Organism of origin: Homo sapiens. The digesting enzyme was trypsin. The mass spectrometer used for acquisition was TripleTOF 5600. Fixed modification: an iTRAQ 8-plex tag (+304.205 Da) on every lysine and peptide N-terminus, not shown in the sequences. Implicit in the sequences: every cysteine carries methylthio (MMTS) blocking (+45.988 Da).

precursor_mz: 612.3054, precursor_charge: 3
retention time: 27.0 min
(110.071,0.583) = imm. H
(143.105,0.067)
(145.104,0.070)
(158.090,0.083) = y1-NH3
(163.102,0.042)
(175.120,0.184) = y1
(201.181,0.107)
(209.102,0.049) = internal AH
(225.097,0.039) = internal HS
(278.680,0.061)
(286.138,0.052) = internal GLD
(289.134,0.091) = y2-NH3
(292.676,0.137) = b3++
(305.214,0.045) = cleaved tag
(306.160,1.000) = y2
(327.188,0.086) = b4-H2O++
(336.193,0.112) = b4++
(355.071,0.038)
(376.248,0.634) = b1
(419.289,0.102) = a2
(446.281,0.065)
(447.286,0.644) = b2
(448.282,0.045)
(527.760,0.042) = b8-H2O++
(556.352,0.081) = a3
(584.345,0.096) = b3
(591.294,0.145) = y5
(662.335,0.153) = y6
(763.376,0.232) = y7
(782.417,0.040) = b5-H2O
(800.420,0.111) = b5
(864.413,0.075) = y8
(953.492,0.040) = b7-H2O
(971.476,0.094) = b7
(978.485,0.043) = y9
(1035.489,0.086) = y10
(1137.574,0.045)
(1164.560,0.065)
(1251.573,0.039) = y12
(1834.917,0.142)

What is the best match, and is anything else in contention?
AAHSEGNTTAGLDMR (99%)

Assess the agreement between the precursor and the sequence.
Taking 612.3055 as the calculated m/z, the error equals -0.1 ppm.